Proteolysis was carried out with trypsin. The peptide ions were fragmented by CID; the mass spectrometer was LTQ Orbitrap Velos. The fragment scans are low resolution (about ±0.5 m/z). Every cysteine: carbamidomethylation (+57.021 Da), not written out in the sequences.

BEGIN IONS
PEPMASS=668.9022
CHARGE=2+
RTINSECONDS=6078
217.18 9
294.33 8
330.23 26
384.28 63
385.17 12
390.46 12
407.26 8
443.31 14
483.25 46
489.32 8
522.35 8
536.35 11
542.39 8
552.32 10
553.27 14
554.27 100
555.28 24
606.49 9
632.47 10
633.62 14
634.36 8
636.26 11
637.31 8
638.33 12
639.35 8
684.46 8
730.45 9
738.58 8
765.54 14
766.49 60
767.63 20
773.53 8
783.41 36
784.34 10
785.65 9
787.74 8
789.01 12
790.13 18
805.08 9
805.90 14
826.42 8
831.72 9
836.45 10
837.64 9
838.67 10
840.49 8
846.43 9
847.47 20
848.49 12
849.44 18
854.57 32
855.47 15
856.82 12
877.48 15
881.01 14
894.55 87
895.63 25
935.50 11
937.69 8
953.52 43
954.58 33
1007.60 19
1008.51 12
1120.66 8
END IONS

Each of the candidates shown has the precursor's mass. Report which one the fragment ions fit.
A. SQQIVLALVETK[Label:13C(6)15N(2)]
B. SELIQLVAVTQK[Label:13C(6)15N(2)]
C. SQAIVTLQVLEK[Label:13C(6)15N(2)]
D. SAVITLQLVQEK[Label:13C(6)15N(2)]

B, sequence SELIQLVAVTQK[Label:13C(6)15N(2)]. Matched b and y ions per candidate: 2 for A, 14 for B, 2 for C and 1 for D.

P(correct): 99%
Marked peaks: y5+ = 554.27, y8+ = 894.55, y3+ = 384.28, y7+ = 766.49, y4+ = 483.25, b9+ = 953.52, b7+ = 783.41, b9+ 13C = 954.58, b8+ = 854.57, b3+ = 330.23, y8+ 13C = 895.63, y5+ 13C = 555.28, y7+ 13C = 767.63, y9+ = 1007.60, b8+ 13C = 855.47, y8-NH3+ = 877.48, b7-H2O+ = 765.54, b5-H2O+ = 553.27, b4+ = 443.31, y3+ 13C = 385.17, y9+ 13C = 1008.51, y5-H2O+ = 536.35, b9-H2O+ = 935.50, b7+ 13C = 784.34, b8-H2O+ = 836.45, b2+ = 217.18, b6+ = 684.46, y10+ = 1120.66